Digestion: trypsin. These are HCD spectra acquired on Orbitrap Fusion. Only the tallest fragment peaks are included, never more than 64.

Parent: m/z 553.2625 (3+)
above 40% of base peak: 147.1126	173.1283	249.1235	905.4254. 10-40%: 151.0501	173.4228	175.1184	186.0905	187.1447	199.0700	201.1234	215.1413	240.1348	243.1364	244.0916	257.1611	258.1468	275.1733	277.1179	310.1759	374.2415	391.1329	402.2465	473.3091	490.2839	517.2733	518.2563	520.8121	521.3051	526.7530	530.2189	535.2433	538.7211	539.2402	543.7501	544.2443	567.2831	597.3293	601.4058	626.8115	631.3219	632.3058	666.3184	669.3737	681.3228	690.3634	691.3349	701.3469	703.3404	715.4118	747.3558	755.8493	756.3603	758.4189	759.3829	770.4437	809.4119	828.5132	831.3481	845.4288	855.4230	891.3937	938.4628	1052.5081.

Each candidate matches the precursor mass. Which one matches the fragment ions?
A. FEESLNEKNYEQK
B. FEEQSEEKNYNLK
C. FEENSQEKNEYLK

Best fit: A
b and y ions matched: 12 for A, 6 for B and 5 for C.

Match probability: 0.99
Labelled peaks:
| m/z | ion |
|---|---|
| 147.1126 | y1 |
| 249.1235 | a2 |
| 257.1611 | y2-H2O |
| 258.1468 | y2-NH3 |
| 275.1733 | y2 |
| 277.1179 | b2 |
| 526.7530 | y8 2+ |
| 567.2831 | y4 |
| 626.8115 | y10 2+ |
| 681.3228 | y5 |
| 691.3349 | y11 2+ |
| 747.3558 | y12-NH3 2+ |
| 755.8493 | y12 2+ |
| 809.4119 | y6 |
| 831.3481 | b7-H2O |
| 938.4628 | y7 |
| 1052.5081 | y8 |